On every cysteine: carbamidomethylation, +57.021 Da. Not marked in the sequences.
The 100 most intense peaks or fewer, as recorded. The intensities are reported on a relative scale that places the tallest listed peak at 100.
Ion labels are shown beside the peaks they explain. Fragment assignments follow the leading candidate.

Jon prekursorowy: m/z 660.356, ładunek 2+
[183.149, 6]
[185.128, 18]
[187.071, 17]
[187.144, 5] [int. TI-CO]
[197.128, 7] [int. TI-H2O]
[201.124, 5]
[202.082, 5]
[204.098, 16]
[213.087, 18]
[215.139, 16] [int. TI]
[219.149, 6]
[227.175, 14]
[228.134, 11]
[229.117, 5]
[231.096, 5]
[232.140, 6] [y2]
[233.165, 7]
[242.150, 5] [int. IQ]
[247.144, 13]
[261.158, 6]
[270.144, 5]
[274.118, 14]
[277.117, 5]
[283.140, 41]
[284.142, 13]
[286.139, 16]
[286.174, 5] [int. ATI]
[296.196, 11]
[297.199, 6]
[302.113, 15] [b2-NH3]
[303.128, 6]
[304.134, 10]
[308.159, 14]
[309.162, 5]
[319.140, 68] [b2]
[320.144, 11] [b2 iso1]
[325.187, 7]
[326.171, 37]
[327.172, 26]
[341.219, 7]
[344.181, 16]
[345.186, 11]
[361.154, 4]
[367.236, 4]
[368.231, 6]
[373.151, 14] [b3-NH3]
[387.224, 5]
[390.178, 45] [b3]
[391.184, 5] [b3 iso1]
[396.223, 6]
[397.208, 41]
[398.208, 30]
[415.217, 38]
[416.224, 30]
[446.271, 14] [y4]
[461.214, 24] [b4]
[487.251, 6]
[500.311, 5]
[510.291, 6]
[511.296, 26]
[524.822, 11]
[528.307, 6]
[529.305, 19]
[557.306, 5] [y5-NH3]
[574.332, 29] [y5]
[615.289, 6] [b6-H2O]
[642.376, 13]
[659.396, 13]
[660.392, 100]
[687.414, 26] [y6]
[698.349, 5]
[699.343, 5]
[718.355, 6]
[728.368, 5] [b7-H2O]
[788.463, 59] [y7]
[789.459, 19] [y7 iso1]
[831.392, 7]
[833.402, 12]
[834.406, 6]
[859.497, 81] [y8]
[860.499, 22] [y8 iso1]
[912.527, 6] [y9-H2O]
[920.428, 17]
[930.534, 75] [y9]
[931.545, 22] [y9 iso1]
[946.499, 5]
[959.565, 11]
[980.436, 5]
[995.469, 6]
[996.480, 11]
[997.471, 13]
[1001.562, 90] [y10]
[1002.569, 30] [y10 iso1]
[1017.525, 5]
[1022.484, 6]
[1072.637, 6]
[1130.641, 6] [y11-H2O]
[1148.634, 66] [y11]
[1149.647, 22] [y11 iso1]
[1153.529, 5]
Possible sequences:
1. [Carbamyl]-QFAAATIQTIGR [99%]
Modified residues: carbamylation on the N-terminus
Monoisotopic mass: 1318.6993 Da
Intensity explained: 47%
Cleavages seen: 9 of 11
Residues the ladder does not order: T9-I10, G11-R12

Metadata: Species sampled: Homo sapiens. The peptides result from digestion with trypsin. How were the ions fragmented? By HCD.